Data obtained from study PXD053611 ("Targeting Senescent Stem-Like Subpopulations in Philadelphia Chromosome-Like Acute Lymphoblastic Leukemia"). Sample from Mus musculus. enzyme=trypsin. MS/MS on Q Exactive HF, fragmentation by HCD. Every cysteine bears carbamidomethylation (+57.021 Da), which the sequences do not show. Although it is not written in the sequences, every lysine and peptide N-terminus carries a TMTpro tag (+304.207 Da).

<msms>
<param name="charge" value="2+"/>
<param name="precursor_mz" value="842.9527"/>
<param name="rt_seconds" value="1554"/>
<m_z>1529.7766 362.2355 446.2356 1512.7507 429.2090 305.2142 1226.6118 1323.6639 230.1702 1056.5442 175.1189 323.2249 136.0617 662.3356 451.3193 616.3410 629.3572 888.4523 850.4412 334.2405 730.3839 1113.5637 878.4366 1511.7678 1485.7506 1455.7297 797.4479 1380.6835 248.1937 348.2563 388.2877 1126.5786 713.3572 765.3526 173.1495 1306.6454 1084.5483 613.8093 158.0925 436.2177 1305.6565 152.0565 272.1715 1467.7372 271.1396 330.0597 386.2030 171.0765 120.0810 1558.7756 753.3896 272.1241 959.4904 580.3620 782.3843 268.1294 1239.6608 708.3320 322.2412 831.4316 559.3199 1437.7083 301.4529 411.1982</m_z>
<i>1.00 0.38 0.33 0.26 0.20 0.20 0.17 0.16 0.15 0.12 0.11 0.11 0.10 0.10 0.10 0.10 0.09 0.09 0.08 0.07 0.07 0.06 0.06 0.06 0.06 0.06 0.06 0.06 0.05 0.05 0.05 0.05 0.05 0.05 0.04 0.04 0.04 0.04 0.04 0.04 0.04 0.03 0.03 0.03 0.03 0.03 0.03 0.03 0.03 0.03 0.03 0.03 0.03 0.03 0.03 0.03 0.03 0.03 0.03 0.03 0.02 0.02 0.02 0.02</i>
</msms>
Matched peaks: 175.1189 is y(1) +R, 446.2356 is y(4) +P[Oxidation]GT, 559.3199 is y(5) +I, 616.3410 is y(6) +G, 730.3839 is y(7) +N, 831.4316 is y(8) +T, 888.4523 is y(9) +G, 959.4904 is y(10) +A, 1056.5442 is y(11) +P, 1113.5637 is y(12) +G, 1226.6118 is y(13) +P[Oxidation], 613.8093 is y(13)(2+), 1323.6639 is y(14) +P, 662.3356 is y(14)(2+), 362.2355 is b(1) +G, 629.3572 is b(4) +PP[Oxidation]G, 797.4479 is b(6) +PA, 1126.5786 is b(10), 1239.6608 is b(11) +I, 158.0925 is y(1)-NH3, 429.2090 is y(4)-NH3, 713.3572 is y(7)-NH3, 436.2177 is y(9)-NH3(2+), 1305.6565 is y(14)-H2O, 1306.6454 is y(14)-NH3, 334.2405 is a(1), 171.0765 is int(P[Oxidation]G), 268.1294 is int(PP[Oxidation]G), 272.1241 is int(P[Oxidation]GT), 386.2030 is int(TNGI), 305.2142 is tag ion
ID: GPP[Oxidation]GPAGTNGIP[Oxidation]GTR
Assignment confidence: 0.75
Could also be: anything else (0.25)